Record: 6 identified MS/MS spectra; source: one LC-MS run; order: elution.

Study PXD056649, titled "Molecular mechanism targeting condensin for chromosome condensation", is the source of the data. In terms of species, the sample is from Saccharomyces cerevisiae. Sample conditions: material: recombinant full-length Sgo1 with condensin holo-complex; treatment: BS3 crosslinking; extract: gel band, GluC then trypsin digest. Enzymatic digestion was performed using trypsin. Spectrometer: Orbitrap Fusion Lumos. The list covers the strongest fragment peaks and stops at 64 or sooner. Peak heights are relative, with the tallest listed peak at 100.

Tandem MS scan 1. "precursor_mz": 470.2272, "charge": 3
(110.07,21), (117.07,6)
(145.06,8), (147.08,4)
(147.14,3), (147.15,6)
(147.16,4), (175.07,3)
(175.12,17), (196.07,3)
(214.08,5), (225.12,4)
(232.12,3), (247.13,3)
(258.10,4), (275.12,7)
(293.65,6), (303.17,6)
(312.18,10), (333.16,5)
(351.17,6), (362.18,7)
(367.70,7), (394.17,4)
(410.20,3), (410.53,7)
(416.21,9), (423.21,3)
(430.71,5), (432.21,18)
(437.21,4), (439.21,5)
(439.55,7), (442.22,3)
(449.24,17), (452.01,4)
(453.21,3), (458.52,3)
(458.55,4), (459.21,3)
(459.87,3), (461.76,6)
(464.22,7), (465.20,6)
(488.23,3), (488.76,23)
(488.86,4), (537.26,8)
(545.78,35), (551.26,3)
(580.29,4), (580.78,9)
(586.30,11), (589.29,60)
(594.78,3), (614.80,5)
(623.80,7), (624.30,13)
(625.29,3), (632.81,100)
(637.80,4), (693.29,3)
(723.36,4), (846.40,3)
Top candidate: GSSSNIEEHHRR
Confidence: secure, 99%
Could also be: none close
Formula: C55H89N23O21
Monoisotopic mass: 1407.6603 Da
Error: -0.4 ppm
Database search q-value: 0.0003
Order not shown by the fragments: G1-S2, H9-R11
Peak identities: 110.07 (Imm-H), 117.07 (a2), 145.06 (b2), 147.08 (int. SS-CO), 175.07 (int. SS), 175.12 (y1), 214.08 (b3-H2O), 247.13 (int. HH-CO), 275.12 (int. HH), 303.17 (y4^2), 367.70 (y5^2), 423.21 (y6-H2O^2), 432.21 (y6^2), 464.22 (p-H2O^3), 488.76 (y7^2), 537.26 (y8-NH3^2), 545.78 (y8^2), 580.29 (y9-H2O^2), 580.78 (y9-NH3^2), 589.29 (y9^2), 623.80 (y10-H2O^2), 624.30 (y10-NH3^2), 632.81 (y10^2), 846.40 (y6-NH3)

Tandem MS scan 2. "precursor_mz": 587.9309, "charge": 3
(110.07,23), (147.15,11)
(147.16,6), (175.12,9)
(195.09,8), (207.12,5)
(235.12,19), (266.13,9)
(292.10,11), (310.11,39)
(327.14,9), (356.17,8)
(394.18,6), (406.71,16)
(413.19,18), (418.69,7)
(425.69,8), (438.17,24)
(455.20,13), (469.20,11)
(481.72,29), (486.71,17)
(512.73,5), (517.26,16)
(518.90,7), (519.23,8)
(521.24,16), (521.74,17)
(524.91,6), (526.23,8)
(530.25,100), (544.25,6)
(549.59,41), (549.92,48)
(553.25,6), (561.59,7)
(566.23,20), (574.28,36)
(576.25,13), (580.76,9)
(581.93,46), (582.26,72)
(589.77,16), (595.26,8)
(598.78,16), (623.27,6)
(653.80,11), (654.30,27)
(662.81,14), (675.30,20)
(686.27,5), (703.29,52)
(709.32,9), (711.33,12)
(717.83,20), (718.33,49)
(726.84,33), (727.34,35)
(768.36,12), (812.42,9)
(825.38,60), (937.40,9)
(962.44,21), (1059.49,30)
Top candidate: DGHQQHPHGGHGPMNR
Confidence: secure, 99%
Could also be: none close
Formula: C71H104N30O22S
Monoisotopic mass: 1760.7662 Da
Error: +2.6 ppm
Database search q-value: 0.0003
Order not shown by the fragments: G2-H3, P13-N15
Peak identities: 110.07 (Imm-H), 175.12 (y1), 195.09 (int. GH), 207.12 (int. HP-CO), 235.12 (int. HP), 266.13 (int. HQ), 292.10 (b3-H2O), 310.11 (b3), 356.17 (y6^2), 394.18 (int. HQQ), 413.19 (y8^2), 438.17 (b4), 469.20 (b8^2), 481.72 (y9^2), 517.26 (y4), 526.23 (b10^2), 530.25 (y10^2), 549.59 (y15^3), 549.92 (y15^3 13C), 566.23 (b5), 574.28 (y5), 581.93 (p-H2O^3), 582.26 (p-NH3^3), 598.78 (y11^2), 623.27 (b12^2), 654.30 (y12-NH3^2), 662.81 (y12^2), 675.30 (a6), 686.27 (b6-NH3), 703.29 (b6), 711.33 (y6), 718.33 (y13-NH3^2), 726.84 (y13^2), 727.34 (y13^2 13C), 768.36 (y7), 825.38 (y8), 937.40 (b8), 962.44 (y9), 1059.49 (y10)

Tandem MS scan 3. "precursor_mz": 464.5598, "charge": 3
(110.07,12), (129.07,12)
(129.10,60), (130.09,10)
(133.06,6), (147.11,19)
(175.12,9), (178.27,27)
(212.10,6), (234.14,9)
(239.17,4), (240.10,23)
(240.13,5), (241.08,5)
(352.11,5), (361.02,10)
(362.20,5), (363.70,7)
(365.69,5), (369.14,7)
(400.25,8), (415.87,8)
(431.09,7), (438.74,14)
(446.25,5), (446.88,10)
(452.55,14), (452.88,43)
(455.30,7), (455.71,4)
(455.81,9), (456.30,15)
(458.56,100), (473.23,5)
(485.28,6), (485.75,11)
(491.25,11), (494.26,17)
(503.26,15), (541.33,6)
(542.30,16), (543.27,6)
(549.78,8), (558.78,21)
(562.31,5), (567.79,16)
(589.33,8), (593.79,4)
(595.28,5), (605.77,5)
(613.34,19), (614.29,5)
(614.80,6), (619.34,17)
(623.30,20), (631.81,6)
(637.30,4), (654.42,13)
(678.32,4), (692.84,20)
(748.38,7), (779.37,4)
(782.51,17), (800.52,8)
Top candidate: EQEEKEKEQSK
Confidence: secure, 99%
Could also be: none close
Formula: C56H94N16O25
Monoisotopic mass: 1390.6576 Da
Error: -0.0 ppm
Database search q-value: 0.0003
Order not shown by the fragments: none
Peak identities: 129.10 (y1-H2O), 130.09 (y1-NH3), 147.11 (y1), 234.14 (y2), 240.10 (b2-H2O), 241.08 (b2-NH3), 362.20 (y3), 365.69 (y6-H2O^2), 369.14 (b3-H2O), 438.74 (y7^2), 458.56 (p-H2O^3), 473.23 (y4-H2O), 491.25 (y4), 494.26 (y8-H2O^2), 503.26 (y8^2), 558.78 (y9-H2O^2), 567.79 (y9^2), 619.34 (y5), 623.30 (y10-NH3^2), 631.81 (y10^2), 748.38 (y6)

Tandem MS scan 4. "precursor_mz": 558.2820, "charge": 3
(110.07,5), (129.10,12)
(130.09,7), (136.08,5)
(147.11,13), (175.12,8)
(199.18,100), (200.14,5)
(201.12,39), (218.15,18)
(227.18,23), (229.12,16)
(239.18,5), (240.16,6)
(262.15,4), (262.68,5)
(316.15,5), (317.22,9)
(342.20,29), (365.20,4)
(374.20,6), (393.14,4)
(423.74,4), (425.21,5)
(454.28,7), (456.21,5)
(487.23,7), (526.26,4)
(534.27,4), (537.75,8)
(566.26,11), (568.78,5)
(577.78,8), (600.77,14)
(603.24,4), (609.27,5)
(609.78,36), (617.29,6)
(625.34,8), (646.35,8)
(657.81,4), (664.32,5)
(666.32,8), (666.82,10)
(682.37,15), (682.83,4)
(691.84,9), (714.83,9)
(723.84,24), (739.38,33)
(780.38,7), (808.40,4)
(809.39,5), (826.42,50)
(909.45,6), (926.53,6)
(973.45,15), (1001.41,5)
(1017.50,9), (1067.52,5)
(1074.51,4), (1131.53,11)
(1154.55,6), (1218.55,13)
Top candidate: LIDISGTM[Oxidation]SGGGNHVAK
Confidence: secure, 99%
Could also be: none close
Formula: C69H117N21O25S
Monoisotopic mass: 1671.8250 Da
Error: -0.5 ppm
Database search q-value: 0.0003
Order not shown by the fragments: G12-N13
Peak identities: 110.07 (Imm-H), 129.10 (y1-H2O), 130.09 (y1-NH3), 147.11 (y1), 199.18 (a2), 200.14 (y2-H2O), 201.12 (y2-NH3), 218.15 (y2), 227.18 (b2), 229.12 (int. ID), 316.15 (int. DIS), 317.22 (y3), 342.20 (b3), 393.14 (int. SGTM[Oxidation]), 454.28 (y4), 487.23 (y10^2), 534.27 (y12-CH4SO^2), 537.75 (y11^2), 566.26 (y12^2), 577.78 (y13-CH4SO^2), 600.77 (y13-H2O^2), 609.78 (y13^2), 625.34 (y6), 657.81 (y14-NH3^2), 666.32 (y14^2), 666.82 (y14^2 13C), 682.37 (y7), 691.84 (y15-CH4SO^2), 714.83 (y15-H2O^2), 723.84 (y15^2), 739.38 (y8), 780.38 (y16^2), 808.40 (y9-H2O), 809.39 (y9-NH3), 826.42 (y9), 909.45 (y10-CH4SO), 973.45 (y10), 1067.52 (y12-CH4SO), 1074.51 (y11), 1131.53 (y12), 1154.55 (y13-CH4SO), 1218.55 (y13)

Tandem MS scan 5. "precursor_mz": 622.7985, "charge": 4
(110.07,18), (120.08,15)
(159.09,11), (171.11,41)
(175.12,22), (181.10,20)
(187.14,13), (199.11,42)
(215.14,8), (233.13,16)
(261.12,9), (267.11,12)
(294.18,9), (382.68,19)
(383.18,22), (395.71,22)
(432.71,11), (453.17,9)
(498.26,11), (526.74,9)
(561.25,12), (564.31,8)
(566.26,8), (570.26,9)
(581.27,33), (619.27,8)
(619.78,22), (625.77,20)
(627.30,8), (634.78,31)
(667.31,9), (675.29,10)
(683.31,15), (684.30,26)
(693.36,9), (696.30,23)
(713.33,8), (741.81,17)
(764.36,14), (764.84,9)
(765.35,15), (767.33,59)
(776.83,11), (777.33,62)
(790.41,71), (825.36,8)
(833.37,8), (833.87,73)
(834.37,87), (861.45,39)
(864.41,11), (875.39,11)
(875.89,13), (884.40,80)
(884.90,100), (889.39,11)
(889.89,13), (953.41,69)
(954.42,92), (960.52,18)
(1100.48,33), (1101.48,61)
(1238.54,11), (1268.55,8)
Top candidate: HVHFQSGAMGSEPYVAPEEFIR
Confidence: secure, 99%
Could also be: none close
Formula: C112H162N30O33S
Monoisotopic mass: 2487.1641 Da
Error: +0.3 ppm
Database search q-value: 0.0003
Order not shown by the fragments: H1-A8, M9-G10, E19-I21
Peak identities: 110.07 (Imm-H), 120.08 (Imm-F), 175.12 (y1), 395.71 (y6^2), 432.71 (b8^2), 526.74 (b10^2), 561.25 (b11-H2O^2), 564.31 (y4), 570.26 (b11^2), 625.77 (b12-H2O^2), 634.78 (b12^2), 683.31 (b13^2), 693.36 (y5), 764.84 (b14^2), 790.41 (y6), 861.45 (y7), 864.41 (b8), 954.42 (b18-NH3^2), 960.52 (y8), 1268.55 (b12)

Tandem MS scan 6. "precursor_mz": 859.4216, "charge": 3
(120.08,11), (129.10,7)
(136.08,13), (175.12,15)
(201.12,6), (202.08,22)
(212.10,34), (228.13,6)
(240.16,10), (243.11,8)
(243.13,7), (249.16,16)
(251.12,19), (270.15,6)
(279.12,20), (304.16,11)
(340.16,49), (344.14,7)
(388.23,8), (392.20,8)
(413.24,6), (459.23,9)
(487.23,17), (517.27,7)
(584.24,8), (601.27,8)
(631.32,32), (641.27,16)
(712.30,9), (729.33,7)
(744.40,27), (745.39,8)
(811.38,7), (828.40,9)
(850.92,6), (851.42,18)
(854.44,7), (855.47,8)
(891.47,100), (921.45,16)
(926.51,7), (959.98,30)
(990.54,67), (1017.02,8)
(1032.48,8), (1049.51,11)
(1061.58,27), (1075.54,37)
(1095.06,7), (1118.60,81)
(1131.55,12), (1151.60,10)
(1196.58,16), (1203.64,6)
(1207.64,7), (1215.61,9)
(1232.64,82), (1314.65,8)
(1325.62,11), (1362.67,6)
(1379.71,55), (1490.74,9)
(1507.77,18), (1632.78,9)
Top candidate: SNIDDLPDFLNEKPTFTPLDER
Confidence: probable, 90%
Could also be: none close
Formula: C114H174N28O40
Monoisotopic mass: 2575.2442 Da
Error: -0.5 ppm
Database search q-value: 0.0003
Order not shown by the fragments: S1-N2, D4-L6, P7-E12, P14-D20
Peak identities: 120.08 (Imm-F), 175.12 (y1), 202.08 (b2), 304.16 (y2), 959.98 (y16^2), 1075.54 (y9), 1131.55 (y19^2), 1203.64 (y10)